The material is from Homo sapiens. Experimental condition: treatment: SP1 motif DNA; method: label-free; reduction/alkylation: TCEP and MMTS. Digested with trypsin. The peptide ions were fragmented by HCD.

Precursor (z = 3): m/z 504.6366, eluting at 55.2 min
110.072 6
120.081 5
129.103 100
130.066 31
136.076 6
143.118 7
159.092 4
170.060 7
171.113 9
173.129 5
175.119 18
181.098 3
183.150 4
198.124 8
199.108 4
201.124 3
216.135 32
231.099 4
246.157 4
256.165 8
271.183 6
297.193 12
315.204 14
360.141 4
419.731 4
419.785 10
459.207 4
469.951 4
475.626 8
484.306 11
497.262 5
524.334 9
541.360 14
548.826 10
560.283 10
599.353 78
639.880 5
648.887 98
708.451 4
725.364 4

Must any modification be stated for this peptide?
None to report.

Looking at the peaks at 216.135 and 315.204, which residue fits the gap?
The gap equals 99.069 and corresponds to valine (V), which has a residue mass of 99.068.

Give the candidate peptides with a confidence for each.
SKVTEEIAIPLRR
ID confidence: high

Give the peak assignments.
175.119 y1 | 541.360 y4 | 271.183 y4^2 | 419.785 y7^2 | 484.306 y8^2 | 548.826 y9^2 | 599.353 y10^2 | 648.887 y11^2 | 475.626 y12^3 | 216.135 b2 | 315.204 b3 | 524.334 y4-17 | 708.451 y6-17 | 639.880 y11-18^2 | 198.124 b2-18 | 199.108 b2-17 | 297.193 b3-18 | 173.129 internal VT-28 | 201.124 internal VT | 231.099 internal TE | 360.141 internal TEE | 459.207 internal VTEE